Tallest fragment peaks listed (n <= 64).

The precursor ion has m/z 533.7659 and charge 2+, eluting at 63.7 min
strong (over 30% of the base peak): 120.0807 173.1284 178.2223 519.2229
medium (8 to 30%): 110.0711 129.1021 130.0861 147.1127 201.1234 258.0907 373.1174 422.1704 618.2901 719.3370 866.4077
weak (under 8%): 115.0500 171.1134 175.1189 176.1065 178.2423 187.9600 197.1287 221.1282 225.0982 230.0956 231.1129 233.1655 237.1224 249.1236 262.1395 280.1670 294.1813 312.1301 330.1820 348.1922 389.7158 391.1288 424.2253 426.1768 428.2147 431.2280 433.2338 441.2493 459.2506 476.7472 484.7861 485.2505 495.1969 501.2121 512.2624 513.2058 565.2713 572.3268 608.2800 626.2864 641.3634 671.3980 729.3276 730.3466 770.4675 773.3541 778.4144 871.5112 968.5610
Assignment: SLFTVPC(+57.02)DK (99%)
Chemical formula: C47H75N11O15S | Explained intensity: 69% | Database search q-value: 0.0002 | Protein match: At1g49750 (At1g49750, Q9FXA1) | Species: Arabidopsis thaliana | Observed mass: 1065.517 Da
Assignments:
120.08  F immonium
129.10  y1-H2O
130.09  y1-NH3
147.11  y1
173.13  a2
197.13  internal VP
201.12  b2
221.13  internal FT-CO
230.10  internal PC(+57.02)-CO
231.11  internal FT-H2O
249.12  internal FT
258.09  internal PC(+57.02)
262.14  y2
330.18  b3-H2O
348.19  b3
373.12  internal PC(+57.02)D
422.17  y3
431.23  b4-H2O
501.21  y4-H2O
519.22  y4
618.29  y5
719.34  y6
866.41  y7

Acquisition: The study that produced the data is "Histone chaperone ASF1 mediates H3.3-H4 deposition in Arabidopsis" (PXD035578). Sample species: Arabidopsis thaliana. The study asks whether the Arabidopsis histone chaperone ASF1 works with the HIRA (H3.3) or CAF-1 (H3.1) deposition pathway. Immunoprecipitation-mass spectrometry of tagged ASF1A and ASF1B from inflorescences identified interacting proteins, alongside genetic, chromatin and transcriptomic analyses of asf1 mutants. Sample conditions: strain: Col-0; method: IP-MS, 140 min gradient, Orbitrap. Enzyme: trypsin. Which fragmentation method? HCD.